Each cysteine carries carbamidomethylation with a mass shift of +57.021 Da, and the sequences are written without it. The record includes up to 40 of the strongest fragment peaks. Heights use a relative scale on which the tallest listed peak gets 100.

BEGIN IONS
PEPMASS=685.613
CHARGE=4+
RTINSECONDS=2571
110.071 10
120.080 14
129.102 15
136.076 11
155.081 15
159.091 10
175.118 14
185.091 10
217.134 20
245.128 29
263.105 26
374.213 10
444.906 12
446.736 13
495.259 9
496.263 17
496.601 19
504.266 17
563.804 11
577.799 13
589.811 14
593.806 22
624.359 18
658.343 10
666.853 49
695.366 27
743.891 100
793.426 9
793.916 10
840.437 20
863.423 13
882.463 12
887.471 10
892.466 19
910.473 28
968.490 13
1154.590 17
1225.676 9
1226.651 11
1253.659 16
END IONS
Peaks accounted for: y(1) +R = 175.12; y(3) +AQ = 374.21; y(5) +LH = 624.36; y(7) +TD = 840.44; y(8) +Q = 968.49; y(10)++ +PL = 589.81; y(12)++ +PG = 666.85; y(12)+++ = 444.91; y(13)++ +G = 695.37; y(14)++ +P = 743.89; y(14)+++ = 496.26; y(15)++ +V = 793.43; b(9) = 910.47; b(10)++ +P = 504.27; b(11) +F = 1154.59; b(11)++ = 577.80; b(12) +V = 1253.66; y(12)-NH3++ = 658.34; b(9)-H2O = 892.47; b(9)-H2O++ = 446.74; b(10)-H2O++ = 495.26; int(PG) = 155.08; int(SP) = 185.09; int(PF-CO) = 217.13; int(PF) = 245.13; immonium H = 110.07; immonium F = 120.08; y(14)+++ M+1 = 496.60
Candidates: {"PLRDNGGLSPFVPGPGPLQTDLHAQR": "probable"}
Modifications: none; Molecular formula: C121H191N37O36; Theoretical neutral mass: 2738.4252 Da; Observed mass: 2738.423 Da; Order not fixed by the main ion series: P1-S9, P15-G16, P17-L18, T20-D21, L22-H23, A24-Q25

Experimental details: Recorded for this sample: run type: standard. Fragmentation = HCD. No biological sample was used; the peptides were synthesised.